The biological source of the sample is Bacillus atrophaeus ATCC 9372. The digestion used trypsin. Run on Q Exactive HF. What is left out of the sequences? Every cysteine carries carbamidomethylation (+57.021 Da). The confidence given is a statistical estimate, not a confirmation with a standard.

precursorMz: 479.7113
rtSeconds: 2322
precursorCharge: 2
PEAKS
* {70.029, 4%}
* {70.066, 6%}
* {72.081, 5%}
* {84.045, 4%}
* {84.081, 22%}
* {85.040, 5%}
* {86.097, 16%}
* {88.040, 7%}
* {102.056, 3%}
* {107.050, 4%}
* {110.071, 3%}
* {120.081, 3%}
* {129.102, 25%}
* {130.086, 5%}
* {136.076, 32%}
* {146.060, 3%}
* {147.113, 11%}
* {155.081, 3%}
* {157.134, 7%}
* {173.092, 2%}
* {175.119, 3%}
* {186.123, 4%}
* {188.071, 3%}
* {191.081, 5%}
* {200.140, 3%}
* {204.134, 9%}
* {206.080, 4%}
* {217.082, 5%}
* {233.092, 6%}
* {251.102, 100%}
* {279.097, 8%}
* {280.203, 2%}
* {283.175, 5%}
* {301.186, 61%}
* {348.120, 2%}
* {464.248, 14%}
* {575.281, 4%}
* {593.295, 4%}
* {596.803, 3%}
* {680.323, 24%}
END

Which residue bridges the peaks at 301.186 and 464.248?
The separation is 163.062, consistent with tyrosine (Y) at residue mass 163.063.

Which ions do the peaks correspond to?
147.11 is y1, 204.13 is y2, 301.19 is y3, 464.25 is y4, 593.30 is y5, 680.32 is y6, 279.10 is b2, 129.10 is y1-H2O, 130.09 is y1-NH3, 186.12 is y2-H2O, 283.18 is y3-H2O, 575.28 is y5-H2O, 348.12 is b3-H2O, 88.04 is a1, 251.10 is a2, 155.08 is PG internal, 217.08 is SE internal, 70.07 is Imm-P, 84.05 is Imm-E-H2O, 84.08 is Imm-K-NH3, 102.06 is Imm-E, 136.08 is Imm-Y

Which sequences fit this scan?
DYSEYPGK
Confidence in the match: 0.99

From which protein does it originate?
Menaquinol:cytochrome c reductase cytochrome c subunit (BATR1942_09140, A0ABM5LYE8), residues 26 to 33.

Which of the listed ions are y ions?
y1, y2, y3, y4, y5 and y6.

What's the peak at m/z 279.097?
m/z 279.097 is labelled b2, which refers to the first 2 residues (DY), charge 1+.

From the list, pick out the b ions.
b2.